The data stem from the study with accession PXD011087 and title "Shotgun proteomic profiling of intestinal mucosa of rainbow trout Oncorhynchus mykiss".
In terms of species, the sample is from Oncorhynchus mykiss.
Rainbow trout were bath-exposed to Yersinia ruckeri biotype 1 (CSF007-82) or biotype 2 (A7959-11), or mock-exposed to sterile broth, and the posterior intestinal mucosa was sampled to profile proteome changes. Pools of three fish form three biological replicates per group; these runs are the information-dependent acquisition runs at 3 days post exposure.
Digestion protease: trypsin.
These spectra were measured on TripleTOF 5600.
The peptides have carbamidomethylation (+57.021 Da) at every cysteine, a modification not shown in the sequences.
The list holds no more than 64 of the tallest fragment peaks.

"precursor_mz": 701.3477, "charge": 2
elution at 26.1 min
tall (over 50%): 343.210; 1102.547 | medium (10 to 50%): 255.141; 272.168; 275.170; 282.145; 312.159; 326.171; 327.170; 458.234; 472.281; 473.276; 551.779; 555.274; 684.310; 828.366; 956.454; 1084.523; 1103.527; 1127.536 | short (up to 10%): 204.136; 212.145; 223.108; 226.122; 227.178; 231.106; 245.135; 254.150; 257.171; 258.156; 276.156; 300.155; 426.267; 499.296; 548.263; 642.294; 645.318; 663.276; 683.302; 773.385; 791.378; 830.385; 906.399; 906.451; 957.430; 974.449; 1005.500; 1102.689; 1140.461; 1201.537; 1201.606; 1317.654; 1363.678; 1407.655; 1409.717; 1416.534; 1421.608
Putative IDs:
#1 [Acetyl]-ASVPVDKDSADQK - 0.99
Modifications: acetylation on the N-terminus
Elemental formula: C58H96N16O24
Monoisotopic mass: 1400.6783 Da
Backbone bonds with an ion: 7 of 12
Source protein: Ubiquitin-like modifier-activating enzyme ATG7 (atg7, A0A8K9V6B7)
Position in protein: 2-14
Species: Oncorhynchus mykiss
Observed mass: 1400.681 Da
Order not fixed by the main ion series: A1-S2, K7-D8, S9-D11, Q12-K13
Identified fragments:
y2 275.17
b3-H2O 282.15
b3 300.16
y5 548.26
y10++ 551.78
int PVDKD 555.27
y7-H2O 773.39
y7 791.38
y8 906.40
y9 1005.50
y10-H2O 1084.52
y10 1102.55
b11 1127.54
y11 1201.61